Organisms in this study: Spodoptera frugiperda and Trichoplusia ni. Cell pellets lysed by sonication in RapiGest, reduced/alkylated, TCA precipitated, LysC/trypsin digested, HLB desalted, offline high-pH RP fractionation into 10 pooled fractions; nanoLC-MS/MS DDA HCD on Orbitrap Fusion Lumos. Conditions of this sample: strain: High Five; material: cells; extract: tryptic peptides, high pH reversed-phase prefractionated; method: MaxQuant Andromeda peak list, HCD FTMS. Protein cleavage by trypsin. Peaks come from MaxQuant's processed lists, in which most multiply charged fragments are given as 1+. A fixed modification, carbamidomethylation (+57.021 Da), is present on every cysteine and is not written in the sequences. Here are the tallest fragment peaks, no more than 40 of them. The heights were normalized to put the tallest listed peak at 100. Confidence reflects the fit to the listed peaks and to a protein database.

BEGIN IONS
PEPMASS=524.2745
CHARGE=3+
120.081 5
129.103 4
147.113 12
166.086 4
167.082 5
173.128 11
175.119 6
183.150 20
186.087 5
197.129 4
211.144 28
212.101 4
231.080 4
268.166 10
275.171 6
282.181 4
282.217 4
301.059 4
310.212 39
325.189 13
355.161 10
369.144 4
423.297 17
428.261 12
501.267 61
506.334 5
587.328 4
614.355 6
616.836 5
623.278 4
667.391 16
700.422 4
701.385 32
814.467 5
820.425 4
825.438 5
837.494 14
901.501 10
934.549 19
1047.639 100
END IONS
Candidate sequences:
* GQGVDNVSISLPEQK [almost certain]
PTMs: none
Theoretical neutral mass: 1569.7999 Da
Error: +1.2 ppm
Explained intensity: 28%
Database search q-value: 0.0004
Observed mass: 1569.802 Da
Peaks accounted for: 501.267 y4, 701.385 y6, 147.113 y1, 355.161 internal-PEQ, 901.501 y8, 614.355 y5, 275.171 y2, 186.087 b2, 814.467 y7, 129.103 y1-H2O